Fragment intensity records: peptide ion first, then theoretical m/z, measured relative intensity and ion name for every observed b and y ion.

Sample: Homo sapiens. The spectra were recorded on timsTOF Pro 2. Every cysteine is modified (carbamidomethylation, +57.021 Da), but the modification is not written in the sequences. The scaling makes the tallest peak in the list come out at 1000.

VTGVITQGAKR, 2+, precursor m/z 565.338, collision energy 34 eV
BEGIN PEAKS
• 258.145 (83) = b3
• 357.213 (15) = b4
• 431.272 (86) = y4
• 559.331 (41) = y5
• 660.379 (101) = y6
• 756.425 (1000) = b8
• 773.463 (189) = y7
• 872.531 (104) = y8
• 929.553 (65) = y9
• 1030.600 (15) = y10
END PEAKS

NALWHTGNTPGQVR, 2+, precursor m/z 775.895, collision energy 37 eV
BEGIN PEAKS
• 274.187 (252) = y2
• 299.171 (515) = b3
• 459.267 (232) = y4
• 485.251 (586) = b4
• 556.320 (1000) = y5
• 622.310 (525) = b5
• 657.368 (636) = y6
• 723.357 (303) = b6
• 780.379 (111) = b7
• 828.432 (111) = y8
• 894.422 (434) = b8
• 929.480 (768) = y9
• 995.469 (101) = b9
• 1066.539 (919) = y10
• 1252.618 (586) = y11
• 1277.602 (333) = b12
• 1365.702 (101) = y12
END PEAKS

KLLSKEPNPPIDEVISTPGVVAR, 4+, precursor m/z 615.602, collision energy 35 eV
BEGIN PEAKS
• 299.687 (423) = y6^2+
• 345.224 (352) = y3
• 444.293 (169) = y4
• 455.771 (831) = b8^2+
• 501.314 (338) = y5
• 598.367 (1000) = y6
• 609.366 (183) = b11^2+
• 666.880 (380) = b12^2+
• 699.415 (493) = y7
• 699.440 (732) = b6
• 731.401 (366) = b13^2+
• 780.935 (507) = b14^2+
• 786.447 (591) = y8
• 899.531 (155) = y9
• 910.536 (338) = b8
END PEAKS

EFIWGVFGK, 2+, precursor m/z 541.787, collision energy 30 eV
BEGIN PEAKS
• 277.118 (381) = b2
• 351.203 (303) = y3
• 390.202 (119) = b3
• 450.271 (196) = y4
• 507.293 (1000) = y5
• 576.282 (381) = b4
• 693.372 (250) = y6
• 806.456 (357) = y7
• 953.524 (179) = y8
END PEAKS

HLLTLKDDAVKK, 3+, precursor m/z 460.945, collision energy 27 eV
BEGIN PEAKS
• 251.150 (898) = b2
• 402.235 (652) = y7^2+
• 411.248 (580) = b7^2+
• 445.313 (1000) = y4
• 465.282 (623) = b4
• 504.280 (420) = b9^2+
• 509.301 (652) = y9^2+
• 565.843 (507) = y10^2+
• 675.367 (464) = y6
• 803.462 (333) = y7
• 916.546 (290) = y8
• 1007.552 (145) = b9
END PEAKS

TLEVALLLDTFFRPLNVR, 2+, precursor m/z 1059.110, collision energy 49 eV
BEGIN PEAKS
• 344.182 (923) = b3
• 443.250 (1000) = b4
• 514.287 (404) = b5
• 598.367 (711) = y5
• 627.371 (711) = b6
• 1048.605 (385) = y8
END PEAKS

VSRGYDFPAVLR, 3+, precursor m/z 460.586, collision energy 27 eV
BEGIN PEAKS
• 278.184 (373) = y5^2+
• 288.203 (804) = y2
• 387.271 (490) = y3
• 413.198 (500) = b7^2+
• 458.309 (1000) = y4
• 555.361 (921) = y5
• 597.325 (98) = y10^2+
• 678.321 (735) = b6
• 825.389 (118) = b7
• 993.479 (255) = b9
END PEAKS

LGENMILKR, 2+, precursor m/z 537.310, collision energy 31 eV
BEGIN PEAKS
• 300.155 (236) = b3
• 303.214 (697) = y2
• 414.198 (551) = b4
• 416.298 (798) = y3
• 529.382 (978) = y4
• 545.239 (259) = b5
• 660.423 (1000) = y5
• 771.407 (292) = b7
• 774.465 (348) = y6
• 903.508 (562) = y7
• 960.530 (663) = y8
END PEAKS

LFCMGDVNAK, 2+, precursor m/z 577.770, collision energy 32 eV
BEGIN PEAKS
• 218.150 (566) = y2
• 261.160 (496) = b2
• 332.193 (469) = y3
• 421.190 (381) = b3
• 431.261 (124) = y4
• 546.288 (558) = y5
• 603.310 (1000) = y6
• 734.350 (672) = y7
• 894.381 (416) = y8
• 1041.449 (310) = y9
END PEAKS

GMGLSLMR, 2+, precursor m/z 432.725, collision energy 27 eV
BEGIN PEAKS
• 246.091 (39) = b3
• 306.159 (95) = y2
• 359.175 (124) = b4
• 419.243 (254) = y3
• 506.276 (420) = y4
• 619.360 (163) = y5
• 676.381 (1000) = y6
END PEAKS

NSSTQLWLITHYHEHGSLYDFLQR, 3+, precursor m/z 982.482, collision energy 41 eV
BEGIN PEAKS
• 563.330 (788) = y4
• 631.305 (530) = b6
• 678.357 (697) = y5
• 817.384 (424) = b7
• 924.445 (318) = b15^2+
• 930.468 (364) = b8
• 951.948 (636) = y15^2+
• 996.472 (394) = b17^2+
• 1008.490 (364) = y16^2+
• 1065.032 (379) = y17^2+
• 1158.071 (697) = y18^2+
• 1192.059 (318) = b20^2+
• 1278.643 (1000) = y20^2+
END PEAKS

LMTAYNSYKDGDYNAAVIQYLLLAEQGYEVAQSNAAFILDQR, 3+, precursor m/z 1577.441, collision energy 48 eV
BEGIN PEAKS
• 303.178 (1000) = y2
• 531.289 (172) = y4
• 580.280 (406) = b5
• 1134.590 (156) = y10
• 1262.649 (172) = y11
• 1427.243 (188) = y25^2+
• 1585.263 (875) = b28^2+
• 1699.318 (172) = b30^2+
END PEAKS

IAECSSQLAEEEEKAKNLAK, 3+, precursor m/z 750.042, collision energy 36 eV
BEGIN PEAKS
• 314.171 (316) = b3
• 331.234 (77) = y3
• 445.277 (187) = y4
• 474.202 (277) = b4
• 515.798 (297) = y9^2+
• 561.234 (148) = b5
• 573.372 (71) = y5
• 580.320 (245) = y10^2+
• 644.409 (187) = y6
• 644.841 (323) = y11^2+
• 680.359 (297) = y12^2+
• 736.901 (406) = y13^2+
• 772.504 (310) = y7
• 776.324 (77) = b7
• 800.931 (174) = y14^2+
• 844.447 (1000) = y15^2+
• 887.963 (619) = y16^2+
• 889.408 (135) = b8
• 901.547 (297) = y8
• 959.447 (148) = b17^2+
• 960.445 (329) = b9
• 967.978 (426) = y17^2+
• 1030.589 (77) = y9
• 1032.499 (355) = y18^2+
• 1068.018 (277) = y19^2+
• 1089.488 (65) = b10
• 1159.632 (65) = y10
• 1288.674 (142) = y11
• 1359.711 (226) = y12
• 1472.796 (97) = y13
END PEAKS